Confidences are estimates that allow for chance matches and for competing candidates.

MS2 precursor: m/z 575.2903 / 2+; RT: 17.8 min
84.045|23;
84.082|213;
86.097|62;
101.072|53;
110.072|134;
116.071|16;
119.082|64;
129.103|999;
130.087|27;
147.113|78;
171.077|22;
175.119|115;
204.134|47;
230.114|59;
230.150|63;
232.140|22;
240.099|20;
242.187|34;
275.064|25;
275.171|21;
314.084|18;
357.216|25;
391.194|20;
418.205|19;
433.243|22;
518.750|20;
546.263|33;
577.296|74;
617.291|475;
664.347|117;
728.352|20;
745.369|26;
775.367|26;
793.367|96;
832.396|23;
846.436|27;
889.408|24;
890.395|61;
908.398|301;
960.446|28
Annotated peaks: [(147.113, "y1"), (204.134, "y2"), (275.171, "y3"), (433.243, "y5"), (577.296, "y7"), (793.367, "y9"), (908.398, "y10"), (518.750, "y11(2+)"), (242.187, "b2"), (357.216, "b3"), (129.103, "y1-18"), (130.087, "y1-17"), (775.367, "y9-18"), (890.395, "y10-18"), (230.114, "int. GTA"), (84.045, "imm. E-18"), (84.082, "imm. K-17"), (86.097, "imm. L/I")]
Sequence: LKDSEGSGTAGK
Confidence: near certain, 99%
Elemental formula: C46H80N14O20
Monoisotopic mass: 1148.5673 Da
Share of listed intensity explained: 62%
Bond coverage: 8 of 11
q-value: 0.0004
From protein: Intersectin-1 (Itsn1, Q9Z0R4)
Protein positions: 1050-1061
Protein's organism: Mus musculus
Order not fixed by the main ion series: S4-E5, G6-S7, G8-T9

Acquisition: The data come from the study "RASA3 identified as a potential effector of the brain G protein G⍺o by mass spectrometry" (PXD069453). Origin (species): Mus musculus. Sample conditions: material: whole brain lysate immunoprecipitate; treatment: anti-Gαo IP, GDP; dose: 100 µM nucleotide; extract: gel plug in-gel tryptic digest. Protease used: trypsin. What were the spectra measured on? Q Exactive Plus.